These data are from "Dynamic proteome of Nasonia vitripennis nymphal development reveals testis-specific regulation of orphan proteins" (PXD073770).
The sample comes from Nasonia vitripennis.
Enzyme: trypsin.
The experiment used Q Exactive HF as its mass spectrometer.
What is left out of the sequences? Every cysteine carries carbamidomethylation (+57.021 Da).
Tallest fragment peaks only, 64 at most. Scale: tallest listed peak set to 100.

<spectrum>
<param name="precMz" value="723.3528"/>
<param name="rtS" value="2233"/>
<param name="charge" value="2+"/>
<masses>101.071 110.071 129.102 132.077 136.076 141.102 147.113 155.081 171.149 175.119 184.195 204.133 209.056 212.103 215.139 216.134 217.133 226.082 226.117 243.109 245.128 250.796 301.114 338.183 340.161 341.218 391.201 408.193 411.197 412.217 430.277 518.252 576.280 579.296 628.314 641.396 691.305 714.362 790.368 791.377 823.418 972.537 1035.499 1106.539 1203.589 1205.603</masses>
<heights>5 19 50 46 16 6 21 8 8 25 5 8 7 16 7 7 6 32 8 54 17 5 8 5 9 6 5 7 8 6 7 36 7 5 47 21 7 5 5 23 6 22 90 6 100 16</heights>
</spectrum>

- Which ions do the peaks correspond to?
  m/z 175.119: y1
m/z 628.314: y5
m/z 791.377: y6
m/z 1035.499: y8
m/z 518.252: y8++
m/z 1106.539: y9
m/z 1203.589: y10
m/z 243.109: b2
m/z 340.161: b3
m/z 411.197: b4
m/z 226.082: b2-NH3
m/z 212.103: internal PN
m/z 217.133: internal PF-CO
m/z 226.117: internal QP
m/z 245.128: internal PF
m/z 408.193: internal PFY
m/z 576.280: internal PAPFY
m/z 101.071: imm. Q
m/z 136.076: imm. Y

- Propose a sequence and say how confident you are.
    NQPAPFYPNQNR, 0.99